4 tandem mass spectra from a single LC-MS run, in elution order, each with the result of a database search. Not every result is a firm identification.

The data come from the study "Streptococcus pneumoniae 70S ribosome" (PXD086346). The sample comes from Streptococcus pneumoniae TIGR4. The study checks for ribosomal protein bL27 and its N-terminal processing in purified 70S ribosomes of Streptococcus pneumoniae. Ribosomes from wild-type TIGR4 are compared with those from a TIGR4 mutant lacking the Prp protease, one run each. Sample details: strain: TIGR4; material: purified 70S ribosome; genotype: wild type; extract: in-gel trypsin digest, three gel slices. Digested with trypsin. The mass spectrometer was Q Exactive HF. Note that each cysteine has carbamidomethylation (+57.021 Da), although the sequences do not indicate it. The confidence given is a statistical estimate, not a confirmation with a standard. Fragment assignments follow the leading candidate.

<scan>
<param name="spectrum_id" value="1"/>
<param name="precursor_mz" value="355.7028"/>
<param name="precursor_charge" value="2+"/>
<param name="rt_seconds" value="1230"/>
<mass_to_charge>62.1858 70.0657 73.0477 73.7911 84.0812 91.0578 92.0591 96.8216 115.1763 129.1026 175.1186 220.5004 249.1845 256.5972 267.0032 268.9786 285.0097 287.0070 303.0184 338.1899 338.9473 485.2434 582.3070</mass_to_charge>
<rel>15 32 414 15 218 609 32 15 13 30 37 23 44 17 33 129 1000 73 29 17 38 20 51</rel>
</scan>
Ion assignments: no ion series assigned
Candidates, best first: no confident match
Precursor neutral mass: 709.391 Da

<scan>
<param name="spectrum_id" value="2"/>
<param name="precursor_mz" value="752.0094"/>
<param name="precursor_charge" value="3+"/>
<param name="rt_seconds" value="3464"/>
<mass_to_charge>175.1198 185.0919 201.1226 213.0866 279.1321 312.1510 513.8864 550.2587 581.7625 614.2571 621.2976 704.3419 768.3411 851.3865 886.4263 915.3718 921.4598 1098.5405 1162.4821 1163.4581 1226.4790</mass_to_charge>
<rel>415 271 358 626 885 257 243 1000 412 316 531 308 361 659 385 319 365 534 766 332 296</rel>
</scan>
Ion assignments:
y(1): 175.1198
y(4): 550.2587
y(5): 621.2976
y(6): 768.3411
y(7): 915.3718
b(2): 201.1226
Candidates, best first: {"LSLDNQSGNVPDVM[Oxidation]M[Oxidation]APYDR": "highly likely"}
Precursor error: +1.0 ppm
Matched intensity: 31%
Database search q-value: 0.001
Organism: Streptococcus pneumoniae
Precursor neutral mass: 2253.006 Da
Order taken from the database: L1-S2, L3-V13, P17-D19

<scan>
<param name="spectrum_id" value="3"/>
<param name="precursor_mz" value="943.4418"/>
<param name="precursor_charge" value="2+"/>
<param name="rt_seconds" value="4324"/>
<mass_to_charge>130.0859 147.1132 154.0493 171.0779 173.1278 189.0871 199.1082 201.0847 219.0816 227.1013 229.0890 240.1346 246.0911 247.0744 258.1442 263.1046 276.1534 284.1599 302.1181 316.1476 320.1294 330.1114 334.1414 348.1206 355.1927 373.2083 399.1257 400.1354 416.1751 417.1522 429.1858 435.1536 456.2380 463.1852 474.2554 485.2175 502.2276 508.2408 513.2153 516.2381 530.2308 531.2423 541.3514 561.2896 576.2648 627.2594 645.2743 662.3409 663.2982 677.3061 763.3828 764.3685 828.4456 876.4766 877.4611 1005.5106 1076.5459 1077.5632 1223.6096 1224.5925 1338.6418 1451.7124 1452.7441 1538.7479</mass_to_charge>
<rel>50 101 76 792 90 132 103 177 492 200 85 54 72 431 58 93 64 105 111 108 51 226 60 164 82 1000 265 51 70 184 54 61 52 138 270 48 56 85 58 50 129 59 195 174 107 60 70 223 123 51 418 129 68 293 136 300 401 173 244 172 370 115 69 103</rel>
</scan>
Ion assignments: no ion series assigned
Candidates, best first: no peptide assigned
Precursor neutral mass: 1884.869 Da

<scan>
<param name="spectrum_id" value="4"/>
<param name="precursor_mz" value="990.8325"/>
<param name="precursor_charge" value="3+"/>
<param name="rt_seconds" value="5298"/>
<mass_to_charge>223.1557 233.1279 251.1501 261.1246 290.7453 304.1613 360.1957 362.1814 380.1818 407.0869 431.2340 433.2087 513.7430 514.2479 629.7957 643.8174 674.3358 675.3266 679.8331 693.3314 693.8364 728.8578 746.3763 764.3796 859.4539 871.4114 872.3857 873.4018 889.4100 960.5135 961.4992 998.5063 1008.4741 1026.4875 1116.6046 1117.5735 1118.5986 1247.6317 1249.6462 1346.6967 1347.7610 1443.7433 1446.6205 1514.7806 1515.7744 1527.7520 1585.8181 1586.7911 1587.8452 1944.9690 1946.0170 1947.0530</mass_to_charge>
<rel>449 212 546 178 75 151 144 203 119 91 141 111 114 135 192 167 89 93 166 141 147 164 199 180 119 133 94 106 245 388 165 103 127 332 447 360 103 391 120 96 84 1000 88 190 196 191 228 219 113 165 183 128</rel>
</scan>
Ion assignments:
y(2): 304.1613
y(3): 433.2087
y(5): 675.3266
y(6): 746.3763
y(7): 859.4539
y(8): 960.5135
y(10): 1116.6046
y(11): 1247.6317
y(12): 1346.6967
y(13): 1443.7433
y(14): 1514.7806
y(15): 1585.8181
b(2): 251.1501
b(5): 674.3358
b(7): 889.4100
b(8): 1026.4875
b(8)++: 513.7430
b(11)++: 693.3314
b(12)++: 728.8578
b(13): 1527.7520
b(13)++: 764.3796
b(3)-H2O: 362.1814
b(7)-H2O: 871.4114
b(7)-NH3: 872.3857
b(8)-H2O: 1008.4741
a(2): 223.1557
int PY-CO: 233.1279
int PY: 261.1246
b(8)++ 13C: 514.2479
b(11)++ 13C: 693.8364
y(14) 13C: 1515.7744
Candidates, best first: {"HLEFFNTHPYVAAPVMGVTLALEEER": "almost certain"}
Precursor error: +0.4 ppm
Matched intensity: 71%
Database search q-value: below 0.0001
Organism: Streptococcus pneumoniae
Precursor neutral mass: 2969.476 Da
Order taken from the database: H1-L2, E3-F5, N6-T7, P9-V11, G17-V18, L22-E23, E25-R26